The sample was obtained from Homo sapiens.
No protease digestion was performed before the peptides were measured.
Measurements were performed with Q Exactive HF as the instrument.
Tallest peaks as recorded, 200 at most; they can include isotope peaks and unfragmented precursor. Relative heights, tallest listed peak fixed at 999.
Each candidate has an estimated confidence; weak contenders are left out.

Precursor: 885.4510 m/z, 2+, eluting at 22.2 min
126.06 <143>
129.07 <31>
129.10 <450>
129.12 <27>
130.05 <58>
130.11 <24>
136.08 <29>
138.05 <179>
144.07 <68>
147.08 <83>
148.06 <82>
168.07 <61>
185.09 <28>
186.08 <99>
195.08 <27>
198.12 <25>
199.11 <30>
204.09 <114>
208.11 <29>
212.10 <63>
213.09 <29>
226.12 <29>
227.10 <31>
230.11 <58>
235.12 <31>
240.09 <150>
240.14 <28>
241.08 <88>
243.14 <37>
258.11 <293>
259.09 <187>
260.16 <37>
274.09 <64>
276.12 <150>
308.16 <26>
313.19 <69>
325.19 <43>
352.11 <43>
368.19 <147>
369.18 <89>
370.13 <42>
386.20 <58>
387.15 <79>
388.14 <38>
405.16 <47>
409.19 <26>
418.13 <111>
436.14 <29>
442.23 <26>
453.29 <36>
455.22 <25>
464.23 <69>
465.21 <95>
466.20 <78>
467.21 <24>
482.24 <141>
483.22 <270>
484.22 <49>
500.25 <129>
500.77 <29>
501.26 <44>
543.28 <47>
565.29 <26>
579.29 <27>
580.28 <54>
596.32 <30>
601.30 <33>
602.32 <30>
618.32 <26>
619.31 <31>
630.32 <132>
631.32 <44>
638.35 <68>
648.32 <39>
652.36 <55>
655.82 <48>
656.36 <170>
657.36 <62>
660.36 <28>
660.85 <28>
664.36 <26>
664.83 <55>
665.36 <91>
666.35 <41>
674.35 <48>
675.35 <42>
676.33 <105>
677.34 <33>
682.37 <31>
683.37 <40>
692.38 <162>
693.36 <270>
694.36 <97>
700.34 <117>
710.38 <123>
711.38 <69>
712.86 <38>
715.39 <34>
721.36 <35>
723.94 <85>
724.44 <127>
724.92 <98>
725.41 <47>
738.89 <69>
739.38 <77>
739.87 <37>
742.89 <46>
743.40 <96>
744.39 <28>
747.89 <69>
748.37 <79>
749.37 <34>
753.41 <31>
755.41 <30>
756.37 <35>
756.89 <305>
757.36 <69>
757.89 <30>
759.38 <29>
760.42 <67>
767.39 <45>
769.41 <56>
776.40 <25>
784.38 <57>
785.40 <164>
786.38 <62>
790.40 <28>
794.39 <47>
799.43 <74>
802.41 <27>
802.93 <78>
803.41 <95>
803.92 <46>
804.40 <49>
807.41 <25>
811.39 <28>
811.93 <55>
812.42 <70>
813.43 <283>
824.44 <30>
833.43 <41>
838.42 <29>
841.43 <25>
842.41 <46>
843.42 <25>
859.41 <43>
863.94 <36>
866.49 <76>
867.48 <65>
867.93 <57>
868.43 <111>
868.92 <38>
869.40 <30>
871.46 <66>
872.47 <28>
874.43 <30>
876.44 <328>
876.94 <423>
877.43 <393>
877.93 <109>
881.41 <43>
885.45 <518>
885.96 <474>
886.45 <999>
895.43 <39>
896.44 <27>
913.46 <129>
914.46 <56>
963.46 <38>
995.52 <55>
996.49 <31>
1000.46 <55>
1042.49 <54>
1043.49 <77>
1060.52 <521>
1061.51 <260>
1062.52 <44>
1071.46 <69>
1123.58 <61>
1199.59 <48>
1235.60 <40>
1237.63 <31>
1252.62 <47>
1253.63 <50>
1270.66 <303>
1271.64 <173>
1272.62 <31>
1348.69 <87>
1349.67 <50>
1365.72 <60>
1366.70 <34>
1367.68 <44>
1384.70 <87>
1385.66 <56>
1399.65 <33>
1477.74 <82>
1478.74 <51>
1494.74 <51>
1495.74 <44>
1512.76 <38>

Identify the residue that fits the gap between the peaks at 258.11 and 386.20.
Between the peaks lies a gap of 128.09, matching lysine (K), for which the residue mass is 128.09.

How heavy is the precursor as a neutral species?
1768.887 Da. Working: subtract the proton mass 1.00728 from the m/z, then multiply by 2.

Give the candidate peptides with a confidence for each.
QEKNPLPSKETIEQE (confident, 99%)

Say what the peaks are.
y1-18: 130.05
y1: 148.06
int PS: 185.09
int NP: 212.10
a2: 230.11
b2-17: 241.08
b2: 258.11
y2-17: 259.09
y2: 276.12
int PSK: 313.19
int NPL: 325.19
b3-18: 368.19
b3-17: 369.18
b3: 386.20
y3-18: 387.15
y3-17: 388.14
y3: 405.16
y8^2: 482.24
b4-17: 483.22
b4-17 iso1: 484.22
b4: 500.25
int PSKET: 543.28
b5-18: 579.29
b5-17: 580.28
b11-17^2: 618.32
y5: 619.31
int PSKETI: 656.36
int PSKETI iso1: 657.36
b12^2: 683.37
b6-18: 692.38
b6-17: 693.36
b6-17 iso1: 694.36
b6: 710.38
b6 iso1: 711.38
b13-18^2: 738.89
b13-17^2: 739.38
b13^2: 747.89
y13-17^2: 748.37
y13^2: 756.89
b7-17: 790.40
b14-18^2: 802.93
b14-17^2: 803.41
b14^2: 811.93
y14-18^2: 812.42
y7-17: 859.41
y7: 876.44
precursor-17^2: 876.94
precursor-17^2 iso1: 877.43
precursor-17^2 iso2: 877.93
precursor^2: 885.45
precursor^2 iso1: 885.96
y8: 963.46
y9-18: 1042.49
y9-17: 1043.49
y9: 1060.52
y9 iso1: 1061.51
y9 iso2: 1062.52
b11-17: 1235.60
y11-18: 1252.62
y11-17: 1253.63
y11: 1270.66
b12-17: 1348.69
b12: 1365.72
y12-18: 1366.70
y12-17: 1367.68
y12: 1384.70
b13-17: 1477.74
b13-17 iso1: 1478.74
y13: 1512.76

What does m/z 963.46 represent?
m/z 963.46: y8, the last 8 residues (SKETIEQE), charge 1+.

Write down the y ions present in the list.
y1, y2, y3, y5, y7, y8, y9, y11, y12 and y13.

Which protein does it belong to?
Thymosin beta-4 (TMSB4X, P62328), residues 24 to 38.